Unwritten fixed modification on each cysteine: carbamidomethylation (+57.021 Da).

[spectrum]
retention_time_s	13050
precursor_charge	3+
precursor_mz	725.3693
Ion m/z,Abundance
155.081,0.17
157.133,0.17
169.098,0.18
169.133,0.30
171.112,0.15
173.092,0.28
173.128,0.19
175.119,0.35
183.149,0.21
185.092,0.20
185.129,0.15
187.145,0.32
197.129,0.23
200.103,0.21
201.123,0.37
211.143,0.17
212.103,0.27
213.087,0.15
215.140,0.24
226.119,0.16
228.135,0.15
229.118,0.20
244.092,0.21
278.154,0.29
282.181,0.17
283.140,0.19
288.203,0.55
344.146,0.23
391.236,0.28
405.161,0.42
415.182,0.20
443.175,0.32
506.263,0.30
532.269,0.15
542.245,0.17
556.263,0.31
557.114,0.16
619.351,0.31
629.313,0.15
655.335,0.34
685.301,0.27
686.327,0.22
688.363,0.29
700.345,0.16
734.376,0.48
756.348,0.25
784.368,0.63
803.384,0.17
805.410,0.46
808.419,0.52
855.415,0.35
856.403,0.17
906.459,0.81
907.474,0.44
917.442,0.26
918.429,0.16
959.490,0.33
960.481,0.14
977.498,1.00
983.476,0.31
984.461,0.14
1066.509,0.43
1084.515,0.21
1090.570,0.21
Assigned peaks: 155.081 int. AT-H2O, 157.133 int. LA-CO, 169.133 a2+, 173.092 int. AT, 185.129 int. LA, 187.145 int. TL-CO, 197.129 b2+, 200.103 int. AQ, 201.123 int. DL-CO, 215.140 int. TL, 229.118 int. DL, 278.154 y2+, 344.146 int. DLD, 391.236 y3+, 415.182 int. ADLD, 443.175 int. PTDE, 506.263 y4+, 542.245 b5+, 556.263 int. PTDEI, 619.351 y5+, 655.335 b6+, 685.301 int. PTDEIE, 734.376 y6+, 784.368 b7+, 805.410 y7+, 808.419 y15-NH3++, 855.415 b8+, 906.459 y8+, 959.490 y9-H2O+, 960.481 y9-NH3+, 977.498 y9+, 983.476 b9+, 1066.509 b10-H2O+, 1084.515 b10+, 1090.570 y10+
Candidates, best first:
  VPTDEIEAQTLATADLDLMK | 0.99
Mods: none
Precursor error: +1.7 ppm
Intensity explained: 64%
Protein match: Anion exchange protein 2 (SLC4A2, P04920)
Species: Homo sapiens
Measured neutral mass: 2173.086 Da

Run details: The sample comes from Homo sapiens. Conditions of this sample: material: cell line; strain: CAOV3. Proteolysis was carried out with trypsin. Ions fragmented via HCD.